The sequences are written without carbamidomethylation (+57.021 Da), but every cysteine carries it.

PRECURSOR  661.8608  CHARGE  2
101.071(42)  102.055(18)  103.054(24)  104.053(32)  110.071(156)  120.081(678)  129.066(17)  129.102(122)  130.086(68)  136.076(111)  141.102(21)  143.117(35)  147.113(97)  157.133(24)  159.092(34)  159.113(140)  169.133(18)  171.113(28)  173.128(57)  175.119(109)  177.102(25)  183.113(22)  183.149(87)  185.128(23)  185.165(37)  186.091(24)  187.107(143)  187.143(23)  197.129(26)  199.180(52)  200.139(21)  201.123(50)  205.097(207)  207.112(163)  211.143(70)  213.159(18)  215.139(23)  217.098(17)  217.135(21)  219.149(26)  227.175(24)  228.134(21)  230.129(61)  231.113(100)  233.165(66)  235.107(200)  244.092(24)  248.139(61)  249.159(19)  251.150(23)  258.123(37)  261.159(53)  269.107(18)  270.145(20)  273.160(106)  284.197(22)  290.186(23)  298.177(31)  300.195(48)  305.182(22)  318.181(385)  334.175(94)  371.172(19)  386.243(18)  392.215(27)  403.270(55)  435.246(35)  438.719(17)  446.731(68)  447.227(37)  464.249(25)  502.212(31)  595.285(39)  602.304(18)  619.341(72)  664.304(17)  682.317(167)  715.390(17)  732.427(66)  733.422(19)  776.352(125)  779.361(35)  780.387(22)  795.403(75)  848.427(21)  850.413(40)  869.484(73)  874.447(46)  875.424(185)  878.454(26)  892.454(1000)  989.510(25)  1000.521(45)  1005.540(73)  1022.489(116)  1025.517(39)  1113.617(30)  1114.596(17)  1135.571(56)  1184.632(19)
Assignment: FGLLPLSMTSTR [0.99]
Calculated monoisotopic mass: 1321.7064 Da
Precursor mass error: +0.5 ppm
Protein: Conserved oligomeric Golgi complex subunit 1 (COG1, Q8WTW3)
Location: 911-922
Species: Homo sapiens
Order not shown by the fragments: F1-G2, T9-T11
Peaks accounted for:
892.454 y8
120.081 F immonium
318.181 b3
205.097 b2
875.424 y8-NH3
682.317 y6
175.119 y1
183.149 int(LP-CO)
795.403 y7
1005.540 y9
211.143 int(LP)
446.731 y8²⁺
173.128 int(LS-CO)
199.180 int(LL-CO)
201.123 int(LS)
874.447 y8-H2O
595.285 y5
143.117 int(GL-CO)
104.053 M immonium
298.177 int(PLS)
171.113 int(GL)
177.102 a2
464.249 y4
227.175 int(LL)
290.186 a3
284.197 int(GLL)
183.113 int(LS-H2O)
664.304 y6-H2O

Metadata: The analysed material came from Homo sapiens. The sample: strain: VCaP; material: prostate cancer cell line. Peptides were produced with trypsin as the protease. For these measurements the instrument was Q Exactive Plus and fragmentation was done by HCD.